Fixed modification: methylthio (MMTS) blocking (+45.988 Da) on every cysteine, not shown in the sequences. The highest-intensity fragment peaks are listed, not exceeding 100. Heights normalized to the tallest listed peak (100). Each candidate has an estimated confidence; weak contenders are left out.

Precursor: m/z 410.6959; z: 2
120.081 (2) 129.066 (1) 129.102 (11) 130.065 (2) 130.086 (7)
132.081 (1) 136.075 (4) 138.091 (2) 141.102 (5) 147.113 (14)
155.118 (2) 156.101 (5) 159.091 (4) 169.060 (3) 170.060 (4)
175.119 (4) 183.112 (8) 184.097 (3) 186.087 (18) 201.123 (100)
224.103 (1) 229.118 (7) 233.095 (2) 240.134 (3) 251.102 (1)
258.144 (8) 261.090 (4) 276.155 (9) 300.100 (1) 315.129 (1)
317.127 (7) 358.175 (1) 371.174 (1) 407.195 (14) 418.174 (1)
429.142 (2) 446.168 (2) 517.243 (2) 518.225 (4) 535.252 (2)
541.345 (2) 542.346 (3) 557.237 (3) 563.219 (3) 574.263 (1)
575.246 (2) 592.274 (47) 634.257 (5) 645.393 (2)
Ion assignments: 129.102 y1-H2O, 130.086 y1-NH3, 147.113 y1, 186.087 GQ internal, 201.123 a2, 229.118 b2, 233.095 ME-CO internal, 258.144 a3, 261.090 ME internal, 276.155 y2, 317.127 GQM internal, 407.195 y3, 446.168 GQME internal, 517.243 y4-H2O, 518.225 y4-NH3, 535.252 y4, 574.263 y5-H2O, 575.246 y5-NH3, 592.274 y5
Sequence: DLGQMEK
Est. probability: 0.99
Monoisotopic mass: 819.3797 Da | Explained intensity: 77% | Bonds covered: 5 of 6 | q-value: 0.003 | Neutral mass: 819.377 Da

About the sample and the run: Organism: Marchantia polymorpha. The digest was prepared with trypsin. Instrument used: Orbitrap Exploris 480. Fragmentation used: HCD.